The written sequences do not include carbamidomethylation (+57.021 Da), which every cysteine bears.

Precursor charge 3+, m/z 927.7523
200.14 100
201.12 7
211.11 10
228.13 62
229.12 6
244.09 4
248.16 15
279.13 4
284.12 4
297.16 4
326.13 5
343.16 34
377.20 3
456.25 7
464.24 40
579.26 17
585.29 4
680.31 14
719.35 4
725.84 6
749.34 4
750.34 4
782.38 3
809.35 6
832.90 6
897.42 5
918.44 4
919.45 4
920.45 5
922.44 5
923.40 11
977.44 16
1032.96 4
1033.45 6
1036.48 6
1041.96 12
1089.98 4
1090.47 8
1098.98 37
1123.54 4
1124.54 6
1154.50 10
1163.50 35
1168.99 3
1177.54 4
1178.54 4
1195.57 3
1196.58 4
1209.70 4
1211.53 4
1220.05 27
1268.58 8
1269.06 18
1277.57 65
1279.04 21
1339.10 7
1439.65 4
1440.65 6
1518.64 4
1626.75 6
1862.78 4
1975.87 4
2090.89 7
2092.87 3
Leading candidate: NLDLENECETLREELNETN[+0.9840]SETK [99%]
Chemical formula: C111H181N31O50S; Theoretical neutral mass: 2780.2294 Da; Backbone bonds with an ion: 18 of 22; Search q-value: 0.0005; Organism: Photorhabdus laumondii; Neutral mass: 2780.235 Da; Residues whose order the peaks leave open: N1-L2, R12-E14, T22-K23
Fragment ions: a2 at 200.14 | LD-CO internal at 201.12 | b2-NH3 at 211.11 | b2 at 228.13 | LD internal at 229.12 | EN internal at 244.09 | y2 at 248.16 | b3-NH3 at 326.13 | b3 at 343.16 | y3 at 377.20 | b4 at 456.25 | y4 at 464.24 | y5 at 579.26 | b5 at 585.29 | y6 at 680.31 | y12^2 at 725.84 | y13^2 at 782.38 | y7 at 809.35 | y14^2 at 832.90 | y15^2 at 897.42 | y8 at 923.40 | y16^2 at 977.44 | y17-H2O^2 at 1032.96 | y17-NH3^2 at 1033.45 | y9 at 1036.48 | y17^2 at 1041.96 | y18-H2O^2 at 1089.98 | y18-NH3^2 at 1090.47 | y18^2 at 1098.98 | y19-H2O^2 at 1154.50 | y19^2 at 1163.50 | y20-NH3^2 at 1211.53 | y20^2 at 1220.05 | y21-NH3^2 at 1269.06 | y21^2 at 1277.57

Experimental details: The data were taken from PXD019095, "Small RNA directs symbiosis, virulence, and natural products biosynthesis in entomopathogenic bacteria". The sample was obtained from Photorhabdus laumondii. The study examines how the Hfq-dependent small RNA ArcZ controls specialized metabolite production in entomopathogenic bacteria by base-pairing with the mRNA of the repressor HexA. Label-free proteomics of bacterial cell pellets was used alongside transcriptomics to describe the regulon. Digestion was done with trypsin. For these measurements the instrument was Q Exactive.